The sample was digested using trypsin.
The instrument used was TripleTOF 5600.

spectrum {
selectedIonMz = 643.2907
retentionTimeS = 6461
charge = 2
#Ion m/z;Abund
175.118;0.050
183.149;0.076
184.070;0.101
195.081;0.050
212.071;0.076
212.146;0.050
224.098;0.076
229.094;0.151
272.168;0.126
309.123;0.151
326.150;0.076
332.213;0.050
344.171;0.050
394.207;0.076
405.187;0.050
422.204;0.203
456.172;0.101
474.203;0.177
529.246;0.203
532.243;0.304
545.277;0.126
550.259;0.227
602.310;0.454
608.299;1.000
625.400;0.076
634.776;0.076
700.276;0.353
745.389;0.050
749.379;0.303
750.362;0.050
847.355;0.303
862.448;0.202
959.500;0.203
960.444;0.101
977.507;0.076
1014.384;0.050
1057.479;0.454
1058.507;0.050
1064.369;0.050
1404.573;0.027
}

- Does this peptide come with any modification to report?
  Yes, the peptide carries phosphorylation on S9.

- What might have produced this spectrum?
  1. NNPLFGFGS(ph)PR (prob. 99%)

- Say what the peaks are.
  y1 175.118, b2 229.094, y2 272.168, b3-NH3 309.123, b3 326.150, b4-NH3 422.204, y9^2 529.246, y5-H3PO4 545.277, y6-H3PO4 602.310, prec-NH3^2 634.776, y6 700.276, y7-H3PO4 749.379, y7 847.355, y8-H3PO4 862.448, y9-H3PO4 959.500, y8 960.444, y9 1057.479